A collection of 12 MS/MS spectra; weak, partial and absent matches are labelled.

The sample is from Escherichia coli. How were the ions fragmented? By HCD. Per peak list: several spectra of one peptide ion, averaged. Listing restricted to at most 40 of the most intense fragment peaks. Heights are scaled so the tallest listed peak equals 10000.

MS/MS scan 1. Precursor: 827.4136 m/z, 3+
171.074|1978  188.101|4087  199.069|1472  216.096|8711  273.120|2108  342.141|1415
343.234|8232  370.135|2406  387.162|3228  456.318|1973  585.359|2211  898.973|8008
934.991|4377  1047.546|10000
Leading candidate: NTGN[Deamidated]PQAPGTLIGASRDEDELPVK [70%]; or NTGNPQ[Deamidated]APGTLIGASRDEDELPVK [15%]; or N[Deamidated]TGNPQAPGTLIGASRDEDELPVK [5%]
Too few site-determining ions to place the modification firmly.
Source protein: Bifunctional aspartokinase/homoserine dehydrogenase 1 (thrA, P00561)
Organism: Escherichia coli
Fragment annotation, assuming the first:
171.074|1978 [n/a]  188.101|4087 [a2]  199.069|1472 [b2-NH3]  216.096|8711 [b2]  273.120|2108 [b3]  342.141|1415 [n/a]
343.234|8232 [y3]  370.135|2406 [b4-H2O]  387.162|3228 [n/a]  456.318|1973 [y4]  585.359|2211 [y5]  898.973|8008 [y17++]
934.991|4377 [n/a]  1047.546|10000 [n/a]

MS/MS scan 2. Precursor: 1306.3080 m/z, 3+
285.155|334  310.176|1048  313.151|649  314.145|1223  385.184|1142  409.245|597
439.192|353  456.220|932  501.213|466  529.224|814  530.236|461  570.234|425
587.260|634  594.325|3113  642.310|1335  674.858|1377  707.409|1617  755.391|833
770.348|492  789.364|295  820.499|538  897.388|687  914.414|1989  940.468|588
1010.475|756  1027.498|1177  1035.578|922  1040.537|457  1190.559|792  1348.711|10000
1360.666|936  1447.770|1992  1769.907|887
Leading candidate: NQAAAMGGNVIYGISSPSQ[Deamidated]GMLSSFVPTDSQIIGQVYK [85%]; or something else [15%]
PTMs: deamidation on Q19
Formula: C171H270N44O57S2
Source protein: Uncharacterized protein YjeI (yjeI, P0AF70)
Organism: Escherichia coli
Fragment annotation:
285.155|334 [GQV internal]  310.176|1048 [y2]  313.151|649 [n/a]  314.145|1223 [b3]  385.184|1142 [b4]  409.245|597 [y3]
439.192|353 [b5-NH3]  456.220|932 [b5]  501.213|466 [n/a]  529.224|814 [PTDSQ internal]  530.236|461 [PTDSQ internal isotope]  570.234|425 [b6-NH3]
587.260|634 [b6]  594.325|3113 [y5]  642.310|1335 [PTDSQI internal]  674.858|1377 [y12++]  707.409|1617 [y6]  755.391|833 [n/a]
770.348|492 [n/a]  789.364|295 [n/a]  820.499|538 [y7]  897.388|687 [b10-NH3]  914.414|1989 [b10]  940.468|588 [n/a]
1010.475|756 [b11-NH3]  1027.498|1177 [b11]  1035.578|922 [y9]  1040.537|457 [n/a]  1190.559|792 [b12]  1348.711|10000 [y12]
1360.666|936 [b14]  1447.770|1992 [y13]  1769.907|887 [n/a]

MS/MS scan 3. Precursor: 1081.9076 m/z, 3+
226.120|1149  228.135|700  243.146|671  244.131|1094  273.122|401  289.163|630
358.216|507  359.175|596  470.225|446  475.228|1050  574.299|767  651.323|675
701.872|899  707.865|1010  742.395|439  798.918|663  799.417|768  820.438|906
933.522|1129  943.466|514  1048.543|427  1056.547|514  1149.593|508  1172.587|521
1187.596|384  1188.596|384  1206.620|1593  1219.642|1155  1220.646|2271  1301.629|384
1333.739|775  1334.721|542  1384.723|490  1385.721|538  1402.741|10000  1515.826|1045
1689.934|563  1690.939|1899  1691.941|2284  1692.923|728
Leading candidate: NKPEAQFQLMN[Deamidated]LLSLLPVGTDIFVVGENR [98%]
PTMs: deamidation on N11
Formula: C146H235N37O44S
Source protein: Ribosomal RNA small subunit methyltransferase C (rsmC, P39406)
Organism: Escherichia coli
Fragment annotation:
226.120|1149 [b2-NH3]  228.135|700 [n/a]  243.146|671 [b2]  244.131|1094 [n/a]  273.122|401 [n/a]  289.163|630 [y2]
358.216|507 [n/a]  359.175|596 [n/a]  470.225|446 [PVGTD internal]  475.228|1050 [y4]  574.299|767 [y5]  651.323|675 [n/a]
701.872|899 [y13++]  707.865|1010 [n/a]  742.395|439 [n/a]  798.918|663 [n/a]  799.417|768 [b14-H2O++]  820.438|906 [y7]
933.522|1129 [y8]  943.466|514 [b8]  1048.543|427 [y9]  1056.547|514 [b9]  1149.593|508 [y10]  1172.587|521 [n/a]
1187.596|384 [b10]  1188.596|384 [y11-H2O]  1206.620|1593 [y11]  1219.642|1155 [n/a]  1220.646|2271 [n/a]  1301.629|384 [n/a]
1333.739|775 [n/a]  1334.721|542 [n/a]  1384.723|490 [y13-H2O]  1385.721|538 [y13-NH3]  1402.741|10000 [y13]  1515.826|1045 [y14]
1689.934|563 [n/a]  1690.939|1899 [n/a]  1691.941|2284 [n/a]  1692.923|728 [n/a]

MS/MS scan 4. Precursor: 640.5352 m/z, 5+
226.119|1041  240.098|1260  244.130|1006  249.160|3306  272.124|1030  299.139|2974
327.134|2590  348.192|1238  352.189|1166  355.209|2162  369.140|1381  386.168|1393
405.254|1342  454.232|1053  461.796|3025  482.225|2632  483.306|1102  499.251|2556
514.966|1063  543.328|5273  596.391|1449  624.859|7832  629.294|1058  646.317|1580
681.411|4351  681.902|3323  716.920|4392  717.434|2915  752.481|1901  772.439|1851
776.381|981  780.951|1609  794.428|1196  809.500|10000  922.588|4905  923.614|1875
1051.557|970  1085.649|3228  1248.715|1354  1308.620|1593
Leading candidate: N[Deamidated]GVNLFAGDKYAGLSEQ[Deamidated]ALYYIGGVIKHAK [55%]; or N[Deamidated]GVN[Deamidated]LFAGDKYAGLSEQALYYIGGVIKHAK [40%]
Too few site-determining ions to place the modification firmly.
Source protein: Glutamine synthetase (glnA, P0A9C5)
Organism: Escherichia coli
Fragment annotation, assuming the first:
226.119|1041 [n/a]  240.098|1260 [n/a]  244.130|1006 [a3]  249.160|3306 [n/a]  272.124|1030 [b3]  299.139|2974 [YY-CO internal]
327.134|2590 [YY internal]  348.192|1238 [ALY internal]  352.189|1166 [n/a]  355.209|2162 [y3]  369.140|1381 [b4-NH3]  386.168|1393 [b4]
405.254|1342 [y8++]  454.232|1053 [n/a]  461.796|3025 [y9++]  482.225|2632 [b5-NH3]  483.306|1102 [y4]  499.251|2556 [b5]
514.966|1063 [n/a]  543.328|5273 [y10++]  596.391|1449 [y5]  624.859|7832 [y11++]  629.294|1058 [b6-NH3]  646.317|1580 [b6]
681.411|4351 [n/a]  681.902|3323 [n/a]  716.920|4392 [y13++]  717.434|2915 [y13++ isotope]  752.481|1901 [y7]  772.439|1851 [n/a]
776.381|981 [n/a]  780.951|1609 [n/a]  794.428|1196 [n/a]  809.500|10000 [y8]  922.588|4905 [y9]  923.614|1875 [n/a]
1051.557|970 [n/a]  1085.649|3228 [y10]  1248.715|1354 [y11]  1308.620|1593 [b13]

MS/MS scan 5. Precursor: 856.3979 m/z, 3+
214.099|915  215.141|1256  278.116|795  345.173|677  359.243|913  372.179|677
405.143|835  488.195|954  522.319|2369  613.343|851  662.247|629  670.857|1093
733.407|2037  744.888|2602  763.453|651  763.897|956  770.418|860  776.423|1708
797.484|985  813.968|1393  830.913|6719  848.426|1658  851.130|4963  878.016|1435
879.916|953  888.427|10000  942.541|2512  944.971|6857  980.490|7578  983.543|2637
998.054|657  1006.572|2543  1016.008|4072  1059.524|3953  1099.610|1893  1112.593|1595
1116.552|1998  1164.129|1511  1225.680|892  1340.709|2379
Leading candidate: N[Deamidated]GYNSAALN[Deamidated]GDMNQALREQTLER [90%]
PTMs: deamidation on N1 and deamidation on N9
Formula: C104H167N33O41S
Source protein: ATP-dependent RNA helicase DeaD (deaD, P0A9P6)
Organism: Escherichia coli
Fragment annotation:
214.099|915 [n/a]  215.141|1256 [TL internal]  278.116|795 [YN internal]  345.173|677 [n/a]  359.243|913 [n/a]  372.179|677 [n/a]
405.143|835 [n/a]  488.195|954 [n/a]  522.319|2369 [n/a]  613.343|851 [y10-H2O++]  662.247|629 [b7-NH3]  670.857|1093 [y11-NH3++]
733.407|2037 [n/a]  744.888|2602 [y12++]  763.453|651 [n/a]  763.897|956 [n/a]  770.418|860 [n/a]  776.423|1708 [n/a]
797.484|985 [n/a]  813.968|1393 [n/a]  830.913|6719 [y14++]  848.426|1658 [n/a]  851.130|4963 [n/a]  878.016|1435 [n/a]
879.916|953 [y15-NH3++]  888.427|10000 [y15++]  942.541|2512 [n/a]  944.971|6857 [y16++]  980.490|7578 [y17++]  983.543|2637 [n/a]
998.054|657 [n/a]  1006.572|2543 [n/a]  1016.008|4072 [y18++]  1059.524|3953 [y19++]  1099.610|1893 [n/a]  1112.593|1595 [n/a]
1116.552|1998 [y20++]  1164.129|1511 [n/a]  1225.680|892 [y10-H2O]  1340.709|2379 [y11-NH3]

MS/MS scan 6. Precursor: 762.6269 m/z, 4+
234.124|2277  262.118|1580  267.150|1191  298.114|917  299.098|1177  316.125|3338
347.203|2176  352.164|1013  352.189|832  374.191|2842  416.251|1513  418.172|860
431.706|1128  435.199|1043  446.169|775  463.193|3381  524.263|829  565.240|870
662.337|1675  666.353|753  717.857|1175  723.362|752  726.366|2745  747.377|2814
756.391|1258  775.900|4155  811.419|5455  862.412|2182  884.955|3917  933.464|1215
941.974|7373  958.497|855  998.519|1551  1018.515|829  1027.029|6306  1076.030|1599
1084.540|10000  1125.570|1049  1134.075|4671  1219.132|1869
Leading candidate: N[Deamidated]SNFFGLVDGLNFAVQYLGKN[Deamidated]ERDTAR [50%]; or NSN[Deamidated]FFGLVDGLNFAVQYLGKN[Deamidated]ERDTAR [45%]
Too few site-determining ions to place the modification firmly.
Source protein: Outer membrane porin F (ompF, P02931)
Organism: Escherichia coli
Fragment annotation, assuming the first:
234.124|2277 [NF-CO internal]  262.118|1580 [NF internal]  267.150|1191 [n/a]  298.114|917 [n/a]  299.098|1177 [b3-H2O]  316.125|3338 [n/a]
347.203|2176 [y3]  352.164|1013 [FFG internal]  352.189|832 [n/a]  374.191|2842 [y6++]  416.251|1513 [n/a]  418.172|860 [n/a]
431.706|1128 [y7++]  435.199|1043 [n/a]  446.169|775 [b4-H2O]  463.193|3381 [n/a]  524.263|829 [y9++]  565.240|870 [n/a]
662.337|1675 [y11++]  666.353|753 [n/a]  717.857|1175 [y12-NH3++]  723.362|752 [y19+++]  726.366|2745 [y12++]  747.377|2814 [y6]
756.391|1258 [y20+++]  775.900|4155 [y13++]  811.419|5455 [y14++]  862.412|2182 [n/a]  884.955|3917 [y15++]  933.464|1215 [y16-NH3++]
941.974|7373 [y16++]  958.497|855 [n/a]  998.519|1551 [y17++]  1018.515|829 [y18-NH3++]  1027.029|6306 [y18++]  1076.030|1599 [y19-NH3++]
1084.540|10000 [y19++]  1125.570|1049 [y20-NH3++]  1134.075|4671 [y20++]  1219.132|1869 [y22++]

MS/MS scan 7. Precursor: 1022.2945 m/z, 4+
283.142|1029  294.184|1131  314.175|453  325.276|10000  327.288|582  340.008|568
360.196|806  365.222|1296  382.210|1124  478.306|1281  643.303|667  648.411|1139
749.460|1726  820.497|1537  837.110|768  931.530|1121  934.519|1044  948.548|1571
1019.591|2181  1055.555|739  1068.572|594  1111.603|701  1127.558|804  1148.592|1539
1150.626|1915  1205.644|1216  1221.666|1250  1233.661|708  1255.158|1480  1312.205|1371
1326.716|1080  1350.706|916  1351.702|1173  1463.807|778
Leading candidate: NVSVN[Deamidated]EPFFQGHFPGKPIFPGVLILEAMAQATGILAFK [80%]; or N[Deamidated]VSVNEPFFQGHFPGKPIFPGVLILEAMAQATGILAFK [10%]
Too few site-determining ions to place the modification firmly.
Source protein: 3-hydroxyacyl-[acyl-carrier-protein] dehydratase FabZ (fabZ, P0A6Q6)
Organism: Escherichia coli
Fragment annotation, assuming the first:
283.142|1029 [b3-H2O]  294.184|1131 [y2]  314.175|453 [LEA internal]  325.276|10000 [n/a]  327.288|582 [n/a]  340.008|568 [n/a]
360.196|806 [n/a]  365.222|1296 [y3]  382.210|1124 [b4-H2O]  478.306|1281 [y4]  643.303|667 [n/a]  648.411|1139 [y6]
749.460|1726 [y7]  820.497|1537 [y8]  837.110|768 [n/a]  931.530|1121 [y9-NH3]  934.519|1044 [n/a]  948.548|1571 [y9]
1019.591|2181 [y10]  1055.555|739 [n/a]  1068.572|594 [n/a]  1111.603|701 [n/a]  1127.558|804 [n/a]  1148.592|1539 [n/a]
1150.626|1915 [y11]  1205.644|1216 [n/a]  1221.666|1250 [y12]  1233.661|708 [n/a]  1255.158|1480 [n/a]  1312.205|1371 [b24++]
1326.716|1080 [n/a]  1350.706|916 [y13]  1351.702|1173 [y13 isotope]  1463.807|778 [y14]

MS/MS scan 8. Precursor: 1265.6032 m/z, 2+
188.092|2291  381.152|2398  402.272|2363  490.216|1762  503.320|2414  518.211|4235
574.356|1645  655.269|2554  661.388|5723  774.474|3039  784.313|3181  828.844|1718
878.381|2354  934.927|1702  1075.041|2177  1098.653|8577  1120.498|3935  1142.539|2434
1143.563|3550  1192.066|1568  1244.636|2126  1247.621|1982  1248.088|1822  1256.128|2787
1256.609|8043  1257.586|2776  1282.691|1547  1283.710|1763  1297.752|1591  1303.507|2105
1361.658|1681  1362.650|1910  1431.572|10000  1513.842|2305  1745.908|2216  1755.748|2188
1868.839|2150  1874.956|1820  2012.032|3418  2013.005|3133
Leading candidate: N[Deamidated]EHHHETMSEAQPQVISATGVVK [65%]; or NEHHHETMSEAQ[Deamidated]PQVISATGVVK [20%]; or NEHHHETMSEAQPQ[Deamidated]VISATGVVK [10%]
Too few site-determining ions to place the modification firmly.
Source protein: Cation efflux system protein CusF (cusF, P77214)
Organism: Escherichia coli
Fragment annotation, assuming the first:
188.092|2291 [n/a]  381.152|2398 [n/a]  402.272|2363 [y4]  490.216|1762 [n/a]  503.320|2414 [y5]  518.211|4235 [n/a]
574.356|1645 [y6]  655.269|2554 [n/a]  661.388|5723 [y7]  774.474|3039 [y8]  784.313|3181 [n/a]  828.844|1718 [n/a]
878.381|2354 [n/a]  934.927|1702 [n/a]  1075.041|2177 [y20++]  1098.653|8577 [y11]  1120.498|3935 [n/a]  1142.539|2434 [n/a]
1143.563|3550 [y21++]  1192.066|1568 [n/a]  1244.636|2126 [n/a]  1247.621|1982 [n/a]  1248.088|1822 [n/a]  1256.128|2787 [n/a]
1256.609|8043 [prec-H2O++]  1257.586|2776 [n/a]  1282.691|1547 [n/a]  1283.710|1763 [n/a]  1297.752|1591 [y13]  1303.507|2105 [n/a]
1361.658|1681 [n/a]  1362.650|1910 [n/a]  1431.572|10000 [n/a]  1513.842|2305 [n/a]  1745.908|2216 [y17]  1755.748|2188 [n/a]
1868.839|2150 [n/a]  1874.956|1820 [y18]  2012.032|3418 [y19]  2013.005|3133 [y19 isotope]

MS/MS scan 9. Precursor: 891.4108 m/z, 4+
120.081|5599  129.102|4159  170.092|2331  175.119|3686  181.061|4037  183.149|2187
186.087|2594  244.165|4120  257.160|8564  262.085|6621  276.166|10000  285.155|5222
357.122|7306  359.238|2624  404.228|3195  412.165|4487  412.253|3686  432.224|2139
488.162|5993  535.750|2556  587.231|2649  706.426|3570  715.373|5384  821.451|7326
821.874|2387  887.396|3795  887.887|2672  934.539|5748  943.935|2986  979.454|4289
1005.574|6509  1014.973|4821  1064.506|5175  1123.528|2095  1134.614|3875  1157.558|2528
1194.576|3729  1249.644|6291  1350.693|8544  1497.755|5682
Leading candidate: N[Deamidated]M[Oxidation]PIGSGLGSSAC[Carbamidomethyl]SVVAALMAMNEHC[Carbamidomethyl]GKPLNDTR [90%]
PTMs: deamidation on N1, oxidation on M2, carbamidomethylation on C13 and carbamidomethylation on C26
Formula: C144H240N44O51S5
Source protein: Homoserine kinase (thrB, P00547)
Organism: Escherichia coli
Fragment annotation:
120.081|5599 [n/a]  129.102|4159 [n/a]  170.092|2331 [n/a]  175.119|3686 [y1]  181.061|4037 [n/a]  183.149|2187 [n/a]
186.087|2594 [n/a]  244.165|4120 [n/a]  257.160|8564 [n/a]  262.085|6621 [n/a]  276.166|10000 [y2]  285.155|5222 [n/a]
357.122|7306 [n/a]  359.238|2624 [n/a]  404.228|3195 [n/a]  412.165|4487 [n/a]  412.253|3686 [n/a]  432.224|2139 [n/a]
488.162|5993 [n/a]  535.750|2556 [n/a]  587.231|2649 [n/a]  706.426|3570 [n/a]  715.373|5384 [y6]  821.451|7326 [n/a]
821.874|2387 [y14++]  887.396|3795 [y15++]  887.887|2672 [y15++ isotope]  934.539|5748 [n/a]  943.935|2986 [y16++]  979.454|4289 [y17++]
1005.574|6509 [n/a]  1014.973|4821 [y18++]  1064.506|5175 [y19++]  1123.528|2095 [n/a]  1134.614|3875 [n/a]  1157.558|2528 [y21++]
1194.576|3729 [n/a]  1249.644|6291 [n/a]  1350.693|8544 [n/a]  1497.755|5682 [n/a]

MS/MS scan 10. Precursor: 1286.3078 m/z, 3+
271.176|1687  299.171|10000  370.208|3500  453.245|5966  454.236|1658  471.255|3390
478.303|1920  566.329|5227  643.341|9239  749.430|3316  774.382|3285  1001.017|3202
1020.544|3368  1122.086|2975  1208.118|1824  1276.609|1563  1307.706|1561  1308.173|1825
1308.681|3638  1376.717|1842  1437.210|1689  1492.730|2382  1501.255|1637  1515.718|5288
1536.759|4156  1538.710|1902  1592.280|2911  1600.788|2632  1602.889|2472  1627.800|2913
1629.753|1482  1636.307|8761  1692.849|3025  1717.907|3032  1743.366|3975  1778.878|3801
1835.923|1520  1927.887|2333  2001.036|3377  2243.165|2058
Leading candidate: NALATIAQ[Deamidated]AQ[Deamidated]EESLGDNKPADDLLNLEGVDRDLAFK [55%]; or NALATIAQAQ[Deamidated]EESLGDN[Deamidated]KPADDLLNLEGVDRDLAFK [15%]; or NALATIAQ[Deamidated]AQEESLGDN[Deamidated]KPADDLLNLEGVDRDLAFK [15%]
Too few site-determining ions to place the modification firmly.
Source protein: Transcription termination/antitermination protein NusA (nusA, P0AFF6)
Organism: Escherichia coli
Fragment annotation, assuming the first:
271.176|1687 [a3]  299.171|10000 [b3]  370.208|3500 [b4]  453.245|5966 [b5-H2O]  454.236|1658 [n/a]  471.255|3390 [b5]
478.303|1920 [y4]  566.329|5227 [b6-H2O]  643.341|9239 [n/a]  749.430|3316 [y6]  774.382|3285 [n/a]  1001.017|3202 [y18++]
1020.544|3368 [y9]  1122.086|2975 [y20++]  1208.118|1824 [y22++]  1276.609|1563 [n/a]  1307.706|1561 [n/a]  1308.173|1825 [y24++]
1308.681|3638 [y24++ isotope]  1376.717|1842 [y12]  1437.210|1689 [y26++]  1492.730|2382 [y27-H2O++]  1501.255|1637 [n/a]  1515.718|5288 [n/a]
1536.759|4156 [n/a]  1538.710|1902 [n/a]  1592.280|2911 [n/a]  1600.788|2632 [n/a]  1602.889|2472 [y14]  1627.800|2913 [n/a]
1629.753|1482 [n/a]  1636.307|8761 [n/a]  1692.849|3025 [n/a]  1717.907|3032 [y15]  1743.366|3975 [n/a]  1778.878|3801 [n/a]
1835.923|1520 [n/a]  1927.887|2333 [n/a]  2001.036|3377 [y18]  2243.165|2058 [y20]

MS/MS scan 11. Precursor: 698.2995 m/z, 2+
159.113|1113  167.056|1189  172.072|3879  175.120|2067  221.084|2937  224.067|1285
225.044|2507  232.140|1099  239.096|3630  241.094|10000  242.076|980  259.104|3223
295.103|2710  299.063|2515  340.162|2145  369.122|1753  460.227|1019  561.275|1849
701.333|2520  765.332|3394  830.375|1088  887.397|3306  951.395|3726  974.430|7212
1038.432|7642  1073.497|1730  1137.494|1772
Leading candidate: NGSVSGEGM[Oxidation]TNNGR [99%]
PTMs: oxidation on M9
Formula: C51H86N20O24S
Fragment annotation:
159.113|1113 [n/a]  167.056|1189 [n/a]  172.072|3879 [b2]  175.120|2067 [y1]  221.084|2937 [n/a]  224.067|1285 [n/a]
225.044|2507 [n/a]  232.140|1099 [y2]  239.096|3630 [n/a]  241.094|10000 [b3-H2O]  242.076|980 [b3-NH3]  259.104|3223 [b3]
295.103|2710 [n/a]  299.063|2515 [n/a]  340.162|2145 [b4-H2O]  369.122|1753 [n/a]  460.227|1019 [y4]  561.275|1849 [y5]
701.333|2520 [y7-CH4SO]  765.332|3394 [y7]  830.375|1088 [y8-CH4SO]  887.397|3306 [y9-CH4SO]  951.395|3726 [y9]  974.430|7212 [y10-CH4SO]
1038.432|7642 [y10]  1073.497|1730 [y11-CH4SO]  1137.494|1772 [y11]

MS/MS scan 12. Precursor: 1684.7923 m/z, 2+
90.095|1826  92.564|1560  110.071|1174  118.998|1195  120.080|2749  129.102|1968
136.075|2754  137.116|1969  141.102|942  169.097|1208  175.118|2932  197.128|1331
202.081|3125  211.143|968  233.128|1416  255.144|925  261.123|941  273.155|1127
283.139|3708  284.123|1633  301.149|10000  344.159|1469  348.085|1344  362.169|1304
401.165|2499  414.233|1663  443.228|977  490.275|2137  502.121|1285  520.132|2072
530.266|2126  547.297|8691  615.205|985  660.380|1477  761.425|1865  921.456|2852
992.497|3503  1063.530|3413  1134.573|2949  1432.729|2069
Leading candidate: NSVIGDDCEISPYTVVEDANLAAAC[Carbamidomethyl]TIGPFAR [90%]
PTMs: carbamidomethylation on C25
Formula: C144H226N38O51S2
Source protein: Bifunctional protein GlmU (glmU, P0ACC7)
Organism: Escherichia coli
Fragment annotation:
90.095|1826 [n/a]  92.564|1560 [n/a]  110.071|1174 [n/a]  118.998|1195 [n/a]  120.080|2749 [F immonium]  129.102|1968 [n/a]
136.075|2754 [Y immonium]  137.116|1969 [n/a]  141.102|942 [n/a]  169.097|1208 [n/a]  175.118|2932 [y1]  197.128|1331 [n/a]
202.081|3125 [b2]  211.143|968 [n/a]  233.128|1416 [PY-CO internal]  255.144|925 [n/a]  261.123|941 [PY internal]  273.155|1127 [a3]
283.139|3708 [b3-H2O]  284.123|1633 [b3-NH3]  301.149|10000 [b3]  344.159|1469 [PYT-H2O internal]  348.085|1344 [DCE internal]  362.169|1304 [PYT internal]
401.165|2499 [IGDD internal]  414.233|1663 [b4]  443.228|977 [n/a]  490.275|2137 [y4]  502.121|1285 [n/a]  520.132|2072 [n/a]
530.266|2126 [y5-NH3]  547.297|8691 [y5]  615.205|985 [n/a]  660.380|1477 [y6]  761.425|1865 [y7]  921.456|2852 [y8]
992.497|3503 [y9]  1063.530|3413 [y10]  1134.573|2949 [y11]  1432.729|2069 [y14]